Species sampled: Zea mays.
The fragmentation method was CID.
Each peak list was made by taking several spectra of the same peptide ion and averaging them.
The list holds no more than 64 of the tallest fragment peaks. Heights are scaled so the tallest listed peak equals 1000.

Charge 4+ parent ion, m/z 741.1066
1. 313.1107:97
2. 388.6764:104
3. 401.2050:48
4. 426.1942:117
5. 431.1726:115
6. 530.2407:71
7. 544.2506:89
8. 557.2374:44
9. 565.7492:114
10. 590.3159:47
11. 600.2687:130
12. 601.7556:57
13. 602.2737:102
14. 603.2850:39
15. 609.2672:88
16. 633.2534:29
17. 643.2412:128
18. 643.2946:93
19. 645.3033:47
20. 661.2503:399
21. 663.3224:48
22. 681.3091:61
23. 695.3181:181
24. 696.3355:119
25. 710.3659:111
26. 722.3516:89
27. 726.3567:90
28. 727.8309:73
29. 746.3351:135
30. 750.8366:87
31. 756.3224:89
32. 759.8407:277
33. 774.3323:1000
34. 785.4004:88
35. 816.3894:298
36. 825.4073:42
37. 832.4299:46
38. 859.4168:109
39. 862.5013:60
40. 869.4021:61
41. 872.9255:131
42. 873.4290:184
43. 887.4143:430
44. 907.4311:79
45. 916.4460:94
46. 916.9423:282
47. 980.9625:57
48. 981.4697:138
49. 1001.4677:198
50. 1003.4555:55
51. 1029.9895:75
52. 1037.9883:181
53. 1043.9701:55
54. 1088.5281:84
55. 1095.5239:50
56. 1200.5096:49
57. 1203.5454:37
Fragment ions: b7 at 774.3323, b8 at 887.4143, b6 at 661.2503, y14²⁺ at 816.3894, y13²⁺ at 759.8407, b9 at 1001.4677, y15²⁺+i at 873.4290, y18²⁺ at 1037.9883, y12²⁺ at 695.3181, a7 at 746.3351, y15²⁺ at 872.9255, b11-H2O²⁺ at 600.2687, b6-H2O at 643.2412, internal ESVD at 431.1726, b10²⁺ at 565.7492, y6-CH4SO at 710.3659, a8 at 859.4168, y10²⁺ at 602.2737, y16²⁺ at 916.4460, y11-NH3²⁺ at 643.2946, b7-H2O at 756.3224, b13²⁺ at 722.3516, b11²⁺ at 609.2672, y13-H2O²⁺ at 750.8366, y9 at 1088.5281, y16-H2O²⁺ at 907.4311, y4 at 530.2407, b8-H2O at 869.4021, b18²⁺ at 980.9625, b11-NH3 at 1200.5096, y12-CH4SO²⁺ at 663.3224, b10-NH3²⁺ at 557.2374, y10 at 1203.5454, a6 at 633.2534
Likeliest peptide: GHSYSEIINESLIESVDSLNPFM[Oxidation]HAR
Confidence: confident, 99%
Mods: oxidation on M23 | Elemental formula: C128H197N35O44S | Matched intensity: 74% | Bonds covered: 13 of 25 | Residues whose order the peaks leave open: G1-E6, S15-V16, L19-F22, M23-R26